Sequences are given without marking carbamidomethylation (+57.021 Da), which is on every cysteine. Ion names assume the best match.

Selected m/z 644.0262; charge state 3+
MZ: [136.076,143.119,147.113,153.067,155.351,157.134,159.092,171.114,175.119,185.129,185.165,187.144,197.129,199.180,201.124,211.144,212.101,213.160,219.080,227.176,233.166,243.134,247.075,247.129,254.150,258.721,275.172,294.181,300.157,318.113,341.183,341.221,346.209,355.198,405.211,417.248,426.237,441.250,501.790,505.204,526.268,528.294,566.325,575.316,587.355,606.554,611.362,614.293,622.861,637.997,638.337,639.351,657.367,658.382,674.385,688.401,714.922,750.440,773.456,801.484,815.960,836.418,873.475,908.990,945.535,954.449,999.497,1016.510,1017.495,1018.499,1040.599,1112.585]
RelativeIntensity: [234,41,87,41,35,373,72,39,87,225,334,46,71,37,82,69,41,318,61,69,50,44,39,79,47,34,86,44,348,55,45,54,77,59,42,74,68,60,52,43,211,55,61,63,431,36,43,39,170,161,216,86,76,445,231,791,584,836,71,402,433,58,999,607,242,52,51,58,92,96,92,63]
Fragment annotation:
175.119,y1
566.325,y9++
622.861,y10++
658.382,y11++
714.922,y12++
750.440,y13++
815.960,y14++
873.475,y15++
908.990,y16++
185.129,b2
300.157,b3
157.134,a2
199.180,int LL-CO
219.080,int DM-CO
227.176,int LL
243.134,int LE
247.075,int DM
318.113,int ADM
159.092,immonium W
Putative peptide: LADMALALESARLLTWR (99%)
Mods: none | Monoisotopic mass: 1929.0506 Da | Share of listed intensity explained: 48% | Bonds covered: 9 of 16 | Source protein: Short-chain specific acyl-CoA dehydrogenase, mitochondrial (Acads, Q07417) | Protein positions: 314-330 | Measured neutral mass: 1929.057 Da | Order taken from the database: E9-W16

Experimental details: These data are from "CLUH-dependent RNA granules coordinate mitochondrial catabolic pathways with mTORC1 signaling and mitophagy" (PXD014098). Sample species: Mus musculus. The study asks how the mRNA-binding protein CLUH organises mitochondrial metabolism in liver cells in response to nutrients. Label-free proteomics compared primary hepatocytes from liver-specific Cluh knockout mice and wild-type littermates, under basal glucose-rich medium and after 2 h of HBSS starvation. Sample details: material: primary hepatocytes; genotype: liver-specific Cluh knockout. The digesting enzyme was trypsin. Peptides were fragmented with HCD and the spectra were recorded on Q Exactive.